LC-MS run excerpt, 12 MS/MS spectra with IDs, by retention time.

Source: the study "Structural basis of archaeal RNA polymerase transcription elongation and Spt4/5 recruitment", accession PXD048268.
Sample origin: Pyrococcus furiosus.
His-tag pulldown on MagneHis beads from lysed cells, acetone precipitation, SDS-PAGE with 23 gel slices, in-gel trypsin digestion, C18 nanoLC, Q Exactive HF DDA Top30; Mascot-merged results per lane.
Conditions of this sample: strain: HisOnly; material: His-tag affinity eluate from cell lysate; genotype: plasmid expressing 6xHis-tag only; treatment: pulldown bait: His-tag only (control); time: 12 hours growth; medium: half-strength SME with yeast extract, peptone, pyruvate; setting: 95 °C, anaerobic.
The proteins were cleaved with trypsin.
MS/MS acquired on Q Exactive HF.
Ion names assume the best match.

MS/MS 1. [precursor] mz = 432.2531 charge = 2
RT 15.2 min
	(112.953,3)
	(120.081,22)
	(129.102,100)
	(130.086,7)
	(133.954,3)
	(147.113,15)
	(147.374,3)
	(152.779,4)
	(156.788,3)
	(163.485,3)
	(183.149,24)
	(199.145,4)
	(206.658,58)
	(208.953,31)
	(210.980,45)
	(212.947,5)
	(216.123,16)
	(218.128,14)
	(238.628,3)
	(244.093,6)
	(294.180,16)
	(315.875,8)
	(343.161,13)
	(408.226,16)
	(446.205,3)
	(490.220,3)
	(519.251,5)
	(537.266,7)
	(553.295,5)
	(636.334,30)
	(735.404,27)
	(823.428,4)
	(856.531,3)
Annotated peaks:
- y1 +K, 147.113
- y2 +F, 294.180
- y3 +N, 408.226
- y4 +E, 537.266
- y5 +V, 636.334
- y6 +V, 735.404
- y1-H2O, 129.102
- y1-NH3, 130.086
- y4-H2O, 519.251
- b5-NH3, 553.295
- int(VEN), 343.161
- immonium F, 120.081
Candidate sequences:
1) KVVENFK (99%)

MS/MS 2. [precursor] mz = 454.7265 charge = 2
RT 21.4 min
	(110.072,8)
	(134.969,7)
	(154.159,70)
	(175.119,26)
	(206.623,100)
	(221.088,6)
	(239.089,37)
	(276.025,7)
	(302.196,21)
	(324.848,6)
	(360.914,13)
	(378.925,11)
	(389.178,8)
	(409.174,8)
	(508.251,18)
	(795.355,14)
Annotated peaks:
- y1 +R, 175.119
- y4 +FAD, 508.251
- y7 +GTE, 795.355
- y7-H2O++, 389.178
Candidate sequences:
1) LGTEFADR (90%)

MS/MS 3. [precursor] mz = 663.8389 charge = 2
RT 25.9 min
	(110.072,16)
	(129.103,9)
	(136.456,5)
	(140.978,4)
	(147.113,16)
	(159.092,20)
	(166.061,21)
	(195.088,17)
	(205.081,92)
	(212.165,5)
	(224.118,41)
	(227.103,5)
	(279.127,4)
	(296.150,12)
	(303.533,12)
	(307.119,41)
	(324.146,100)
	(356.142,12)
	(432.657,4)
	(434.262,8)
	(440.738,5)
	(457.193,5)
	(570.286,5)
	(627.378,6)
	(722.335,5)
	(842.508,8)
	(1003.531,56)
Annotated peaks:
- y1 +K, 147.113
- y4 +STV, 434.262
- y9, 1003.531
- b2 +WH, 324.146
- y1-H2O, 129.103
- a2, 296.150
- int(PE), 227.103
- int(PEE), 356.142
- int(PEET), 457.193
- immonium H, 110.072
- immonium W, 159.092
Candidate sequences:
1) WHPEETLSTVK (90%)

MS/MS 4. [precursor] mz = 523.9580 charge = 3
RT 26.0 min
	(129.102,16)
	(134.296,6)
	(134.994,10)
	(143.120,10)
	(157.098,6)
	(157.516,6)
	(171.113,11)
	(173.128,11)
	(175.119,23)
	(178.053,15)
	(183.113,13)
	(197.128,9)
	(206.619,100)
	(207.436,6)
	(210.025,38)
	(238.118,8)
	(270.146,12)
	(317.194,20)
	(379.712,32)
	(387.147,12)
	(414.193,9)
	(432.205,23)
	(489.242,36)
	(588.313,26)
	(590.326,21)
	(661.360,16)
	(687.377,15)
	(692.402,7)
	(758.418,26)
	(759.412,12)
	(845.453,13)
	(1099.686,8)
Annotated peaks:
- y1 +R, 175.119
- y3 +AA, 317.194
- y5 +GD, 489.242
- y6 +V, 588.313
- y7 +V, 687.377
- y8 +A, 758.418
- y8++, 379.712
Candidate sequences:
1) ELVKENVAVVGDAAR (90%)

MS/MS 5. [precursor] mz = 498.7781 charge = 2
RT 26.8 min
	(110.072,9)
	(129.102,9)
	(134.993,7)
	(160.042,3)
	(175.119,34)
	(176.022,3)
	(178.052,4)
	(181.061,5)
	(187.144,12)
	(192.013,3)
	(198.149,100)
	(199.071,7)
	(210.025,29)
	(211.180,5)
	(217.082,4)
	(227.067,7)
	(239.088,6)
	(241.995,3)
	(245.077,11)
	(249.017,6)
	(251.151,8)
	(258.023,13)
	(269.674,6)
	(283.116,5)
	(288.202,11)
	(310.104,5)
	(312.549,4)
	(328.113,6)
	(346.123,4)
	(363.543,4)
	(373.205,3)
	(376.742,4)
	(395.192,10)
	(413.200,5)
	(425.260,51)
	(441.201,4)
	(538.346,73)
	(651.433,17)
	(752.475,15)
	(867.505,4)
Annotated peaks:
- y1 +R, 175.119
- y2 +I, 288.202
- y3 +H, 425.260
- y4 +L, 538.346
- y4++, 269.674
- y5 +I, 651.433
- y6 +T, 752.475
- y6++, 376.742
- y7 +D, 867.505
- b2 +ED, 245.077
- b3 +T, 346.123
- b2-H2O, 227.067
- b3-H2O, 328.113
- b4-H2O, 441.201
- a2, 217.082
- int(LH), 251.151
- immonium H, 110.072
Candidate sequences:
1) EDTILHIR (99%)

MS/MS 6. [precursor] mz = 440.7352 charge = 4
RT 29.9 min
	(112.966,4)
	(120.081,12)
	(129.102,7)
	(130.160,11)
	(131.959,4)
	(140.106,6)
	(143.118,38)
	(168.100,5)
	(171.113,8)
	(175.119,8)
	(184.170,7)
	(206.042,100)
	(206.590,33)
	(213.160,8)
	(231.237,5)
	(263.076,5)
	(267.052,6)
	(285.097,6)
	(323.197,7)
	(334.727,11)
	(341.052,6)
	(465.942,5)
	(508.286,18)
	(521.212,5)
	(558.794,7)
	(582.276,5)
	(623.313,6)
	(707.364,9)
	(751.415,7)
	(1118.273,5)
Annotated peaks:
- y1 +R, 175.119
- y4 +GYL, 508.286
- y5 +D, 623.313
- y6 +K, 751.415
- y9++ +HID, 558.794
- b2 +IG, 171.113
- a2, 143.118
Candidate sequences:
1) IGLM[+15.9949]VNHIDKDGYLR (90%)

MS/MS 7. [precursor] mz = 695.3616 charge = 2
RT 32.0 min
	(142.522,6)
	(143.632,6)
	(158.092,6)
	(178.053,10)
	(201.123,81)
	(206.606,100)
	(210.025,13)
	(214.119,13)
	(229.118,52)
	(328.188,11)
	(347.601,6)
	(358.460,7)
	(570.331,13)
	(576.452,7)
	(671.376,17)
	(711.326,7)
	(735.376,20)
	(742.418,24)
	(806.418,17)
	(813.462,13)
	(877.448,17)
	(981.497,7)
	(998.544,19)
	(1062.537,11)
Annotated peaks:
- y7, 735.376
- y8 +A, 806.418
- y9 +A, 877.448
- y11 +NA, 1062.537
- b2 +DI, 229.118
- b3 +V, 328.188
- y1-NH3, 158.092
- y8-CH4SO, 742.418
- y9-CH4SO, 813.462
- y11-CH4SO, 998.544
- a2, 201.123
- int(VN), 214.119
Candidate sequences:
1) DIVNAAATGIM[+15.9949]AAR (90%)

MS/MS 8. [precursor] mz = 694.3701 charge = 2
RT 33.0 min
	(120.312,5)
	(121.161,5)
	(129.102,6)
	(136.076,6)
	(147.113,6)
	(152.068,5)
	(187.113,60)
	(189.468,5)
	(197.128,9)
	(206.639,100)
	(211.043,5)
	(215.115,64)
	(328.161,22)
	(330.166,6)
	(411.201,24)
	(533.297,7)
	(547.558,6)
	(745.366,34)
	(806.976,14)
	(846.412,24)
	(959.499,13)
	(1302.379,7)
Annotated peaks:
- y1 +K, 147.113
- y5, 533.297
- y7 +PD, 745.366
- y8 +T, 846.412
- y9 +L, 959.499
- y1-H2O, 129.102
Candidate sequences:
1) DVITLTPDDTVAK (90%)

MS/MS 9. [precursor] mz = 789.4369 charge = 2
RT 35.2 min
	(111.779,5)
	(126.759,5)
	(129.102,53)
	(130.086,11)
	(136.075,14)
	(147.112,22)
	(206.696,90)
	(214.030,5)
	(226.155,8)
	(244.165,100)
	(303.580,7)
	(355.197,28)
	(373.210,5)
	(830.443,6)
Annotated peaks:
- y1 +K, 147.112
- y2 +P, 244.165
- y3 +E, 373.210
- b7, 830.443
- y1-H2O, 129.102
- y1-NH3, 130.086
- y2-H2O, 226.155
- y3-H2O, 355.197
- immonium Y, 136.075
Candidate sequences:
1) KLEM[+15.9949]LQAYLVEPK (90%)

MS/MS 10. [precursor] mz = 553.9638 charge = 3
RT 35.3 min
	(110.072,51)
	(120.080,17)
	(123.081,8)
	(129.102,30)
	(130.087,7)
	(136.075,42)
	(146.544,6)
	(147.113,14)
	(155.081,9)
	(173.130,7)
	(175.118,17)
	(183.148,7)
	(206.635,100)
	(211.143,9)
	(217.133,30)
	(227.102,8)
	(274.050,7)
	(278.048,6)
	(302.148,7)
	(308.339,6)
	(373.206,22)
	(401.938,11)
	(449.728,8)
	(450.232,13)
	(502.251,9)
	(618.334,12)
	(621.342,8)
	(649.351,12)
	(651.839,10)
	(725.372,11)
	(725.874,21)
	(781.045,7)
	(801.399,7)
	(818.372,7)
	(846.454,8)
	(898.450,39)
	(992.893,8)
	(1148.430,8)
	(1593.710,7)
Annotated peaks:
- y1 +K, 147.113
- y3 +PE, 373.206
- y4 +E, 502.251
- y7 +GLE, 801.399
- y8 +P, 898.450
- y8++, 449.728
- y12++, 651.839
- y13++ +F, 725.372
- b2 +IP, 211.143
- y1-H2O, 129.102
- y1-NH3, 130.087
- a2, 183.148
- int(PFG), 302.148
- immonium H, 110.072
- immonium F, 120.080
Candidate sequences:
1) IPFGPIHPGLEEPEK (99%)

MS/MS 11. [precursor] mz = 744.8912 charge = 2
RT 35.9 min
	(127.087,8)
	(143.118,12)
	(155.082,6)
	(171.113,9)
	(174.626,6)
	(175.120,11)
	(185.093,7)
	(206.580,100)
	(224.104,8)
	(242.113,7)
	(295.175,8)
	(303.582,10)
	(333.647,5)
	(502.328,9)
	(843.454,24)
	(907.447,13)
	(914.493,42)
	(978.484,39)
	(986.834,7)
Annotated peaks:
- y1 +R, 175.120
- y4 +ITL, 502.328
- y7 +EM[+15.9949]E, 907.447
- y8 +A, 978.484
- b2 +GL, 171.113
- y7-CH4SO, 843.454
- y8-CH4SO, 914.493
- a2, 143.118
- int(GPS), 242.113
Candidate sequences:
1) GLGPSVAEM[+15.9949]EITLR (90%)

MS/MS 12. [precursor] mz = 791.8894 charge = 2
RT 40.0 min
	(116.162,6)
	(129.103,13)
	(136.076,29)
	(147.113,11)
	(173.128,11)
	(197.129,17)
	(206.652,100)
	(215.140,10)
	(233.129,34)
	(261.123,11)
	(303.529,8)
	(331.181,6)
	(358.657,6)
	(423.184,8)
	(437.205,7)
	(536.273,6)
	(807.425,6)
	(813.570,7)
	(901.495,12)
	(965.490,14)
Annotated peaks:
- y1 +K, 147.113
- y3 +M[+15.9949]E, 423.184
- y4 +I, 536.273
- y7 +ASL, 807.425
- y9 +SA, 965.490
- y1-H2O, 129.103
- y9-CH4SO, 901.495
- b4-H2O, 437.205
- a2, 215.140
- immonium Y, 136.076
Candidate sequences:
1) ELDPYSAASLIM[+15.9949]EK (90%)